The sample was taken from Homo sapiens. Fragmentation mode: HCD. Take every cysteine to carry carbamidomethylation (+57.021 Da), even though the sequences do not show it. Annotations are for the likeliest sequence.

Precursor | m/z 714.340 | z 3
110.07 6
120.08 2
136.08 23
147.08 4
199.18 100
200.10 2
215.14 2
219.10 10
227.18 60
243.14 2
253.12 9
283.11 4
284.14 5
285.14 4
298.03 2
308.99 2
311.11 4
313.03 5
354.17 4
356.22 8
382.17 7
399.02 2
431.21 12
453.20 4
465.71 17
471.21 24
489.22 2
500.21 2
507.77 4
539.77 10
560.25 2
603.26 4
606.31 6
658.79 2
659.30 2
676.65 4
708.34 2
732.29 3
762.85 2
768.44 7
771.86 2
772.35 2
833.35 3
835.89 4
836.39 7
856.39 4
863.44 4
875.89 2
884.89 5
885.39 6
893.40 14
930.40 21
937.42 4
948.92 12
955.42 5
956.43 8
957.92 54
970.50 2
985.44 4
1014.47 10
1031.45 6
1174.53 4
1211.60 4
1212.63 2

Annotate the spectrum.
ion	m/z
y1	147.08
y2	284.14
y3	431.21
y5	603.26
y7	833.35
y8	930.40
y8^2+	465.71
y9	1031.45
y13^2+	771.86
y14^2+	835.89
y15^2+	893.40
y16^2+	957.92
y17^2+	1014.47
y17^3+	676.65
b2	227.18
b3	356.22
b10^2+	606.31
y13-H2O^2+	762.85
y15-NH3^2+	884.89
y16-H2O^2+	948.92
a2	199.18
prec-H2O^3+	708.34
int LE-CO	215.14
int LE	243.14
int HF	285.14
Imm-H	110.07
Imm-F	120.08
y15-NH3^2+ isotope	885.39

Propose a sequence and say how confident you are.
#1 LLEDQQVHFTPTEGDFHQ: secure, 99%